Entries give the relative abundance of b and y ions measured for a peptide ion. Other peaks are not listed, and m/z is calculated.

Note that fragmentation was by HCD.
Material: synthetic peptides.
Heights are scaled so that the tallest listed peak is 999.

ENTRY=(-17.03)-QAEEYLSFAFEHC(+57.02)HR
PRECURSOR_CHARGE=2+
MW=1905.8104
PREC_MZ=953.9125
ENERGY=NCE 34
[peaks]
175.119(240) y1+
183.076(120) b2+
312.119(460) b3+
312.178(120) y2+
441.162(999) b4+
472.209(220) y3+
478.711(50) y7++
552.246(80) y8++
595.762(160) y9++
604.225(360) b5+
609.267(390) y4+
652.304(90) y10++
717.309(80) b6+
718.312(20) b12++
733.835(40) y11++
738.310(210) y5+
798.357(20) y12++
804.341(50) b7+
885.378(390) y6+
956.416(500) y7+
1103.484(360) y8+
1190.516(879) y9+
1303.600(290) y10+
1466.663(80) y11+
1595.706(30) y12+

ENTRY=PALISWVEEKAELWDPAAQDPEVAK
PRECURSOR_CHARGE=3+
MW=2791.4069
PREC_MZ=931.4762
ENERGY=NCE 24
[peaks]
147.113(29) y1+
169.097(203) b2+
218.150(87) y2+
282.181(391) b3+
317.218(29) y3+
395.265(232) b4+
482.297(116) b5+
543.314(376) y5+
570.780(116) y11++
612.835(14) b11++
658.341(101) y6+
663.820(72) y12++
668.377(87) b6+
677.356(145) b12++
733.898(145) b13++
767.445(145) b7+
786.399(116) y7+
826.938(145) b14++
857.436(145) y8+
884.451(709) y16++
896.488(58) b8+
928.473(87) y9+
932.978(29) b16++
948.971(43) y17++
968.496(43) b17++
1004.015(43) b18++
1013.492(101) y18++
1025.530(999) b9+
1063.026(101) y19++
1068.044(29) b19++
1125.557(43) b20++
1140.553(348) y11+
1153.625(29) b10+
1156.066(101) y20++
1199.582(246) y21++
1224.662(29) b11+
1256.124(72) y22++
1312.666(58) y23++
1326.632(145) y12+
1353.705(72) b12+
1439.717(43) y13+
1466.789(101) b13+
1652.868(43) b14+
1767.895(101) y16+

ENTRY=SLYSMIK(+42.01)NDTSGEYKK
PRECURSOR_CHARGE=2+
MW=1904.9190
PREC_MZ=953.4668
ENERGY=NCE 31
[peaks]
201.123(320) b2+
275.208(50) y2+
364.187(110) b3+
438.271(200) y3+
451.219(110) b4+
582.259(80) b5+
624.335(100) y5+
662.841(110) y11++
728.361(70) y12++
771.877(280) y13++
812.415(250) y7+
853.409(240) y14++
927.442(240) y8+
1041.485(609) y9+
1211.590(999) y10+
1324.674(460) y11+
1455.715(230) y12+
1542.747(260) y13+

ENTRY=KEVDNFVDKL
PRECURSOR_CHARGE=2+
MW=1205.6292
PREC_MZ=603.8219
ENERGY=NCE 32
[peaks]
132.102(104) y1+
258.145(125) b2+
260.197(604) y2+
357.213(271) b3+
375.224(520) y3+
472.240(312) b4+
474.292(167) y4+
586.283(271) b5+
621.361(104) y5+
733.352(437) b6+
735.404(271) y6+
832.420(666) b7+
850.430(291) y7+
947.447(999) b8+
949.499(645) y8+
1075.542(104) b9+
1078.542(625) y9+

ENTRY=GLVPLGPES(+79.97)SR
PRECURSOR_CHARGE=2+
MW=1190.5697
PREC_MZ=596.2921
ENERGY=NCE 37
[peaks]
171.113(999) b2+
175.119(310) y1+
262.151(410) y2+
270.181(140) b3+
328.126(110) y5++
356.637(60) y6++
367.234(60) b4+
413.179(190) y7++
429.149(60) y3+
461.705(230) y8++
655.245(130) y5+
712.266(729) y6+
922.403(420) y8+

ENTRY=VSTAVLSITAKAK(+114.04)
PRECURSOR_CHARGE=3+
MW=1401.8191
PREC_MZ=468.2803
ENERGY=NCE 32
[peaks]
187.108(180) b2+
261.156(160) y1+
316.690(40) y5++
332.193(270) y2+
359.193(250) b4+
458.261(80) b5+
460.288(280) y3+
473.290(40) y8++
531.325(380) y4+
571.345(60) b6+
632.373(999) y5+
745.457(210) y6+
832.489(559) y7+
945.573(200) y8+
1044.641(30) y9+

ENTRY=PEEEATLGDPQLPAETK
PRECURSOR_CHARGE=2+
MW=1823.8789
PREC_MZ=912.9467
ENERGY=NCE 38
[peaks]
147.113(40) y1+
227.103(440) b2+
248.160(180) y2+
356.145(390) b3+
377.203(60) y3+
448.240(70) y4+
485.188(240) b4+
545.293(999) y5+
556.225(120) b5+
657.273(50) b6+
658.377(150) y6+
770.357(10) b7+
883.488(380) y8+
942.405(50) b9+
998.515(20) y9+
1055.537(60) y10+
1168.621(30) y11+
1269.668(20) y12+
1340.706(10) y13+

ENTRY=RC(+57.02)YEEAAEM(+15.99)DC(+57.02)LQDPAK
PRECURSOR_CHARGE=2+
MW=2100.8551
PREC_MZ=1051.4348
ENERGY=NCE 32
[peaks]
147.113(159) y1+
218.150(116) y2+
315.203(999) y3+
430.230(145) y4+
480.202(29) b3+
558.288(43) y5+
609.245(72) b4+
671.372(29) y6+
738.288(101) b5+
809.325(58) b6+
831.403(101) y7+
880.362(130) b7+
1009.404(203) b8+
1156.440(43) b9+
1271.467(101) b10+
1431.497(43) b11+
1544.581(29) b12+
1672.640(43) b13+
1787.667(217) b14+

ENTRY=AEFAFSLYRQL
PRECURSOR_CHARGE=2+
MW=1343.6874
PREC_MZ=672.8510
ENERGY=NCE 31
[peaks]
132.102(10) y1+
201.087(829) b2+
260.160(50) y2+
348.155(749) b3+
416.262(210) y3+
419.193(260) b4+
463.758(40) y7++
566.261(30) b5+
572.811(10) y9++
579.325(490) y4+
653.293(20) b6+
692.409(310) y5+
779.441(999) y6+
926.509(909) y7+
997.547(470) y8+
1085.542(70) b9+
1144.615(280) y9+
1213.600(20) b10+

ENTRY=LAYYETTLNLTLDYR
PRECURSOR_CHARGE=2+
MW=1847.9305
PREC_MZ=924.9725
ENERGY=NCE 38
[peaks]
175.119(250) y1+
185.128(170) b2+
338.182(999) y2+
348.192(110) b3+
453.209(60) y3+
667.341(100) y5+
780.425(70) y6+
894.468(160) y7+
1007.552(130) y8+
1108.600(150) y9+
1209.647(260) y10+
1338.690(150) y11+
1501.753(120) y12+
1674.826(40) b14+

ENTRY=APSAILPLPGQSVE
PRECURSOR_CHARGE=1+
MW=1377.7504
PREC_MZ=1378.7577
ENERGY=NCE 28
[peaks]
256.129(30) b3+
327.166(40) b4+
440.250(180) b5+
553.334(270) b6+
616.294(999) y6+
650.387(130) b7+
729.378(30) y7+
763.471(310) b8+
826.430(659) y8+
860.524(10) b9+
917.545(10) b10+
939.515(190) y9+
1045.604(50) b11+
1132.636(20) b12+
1231.704(40) b13+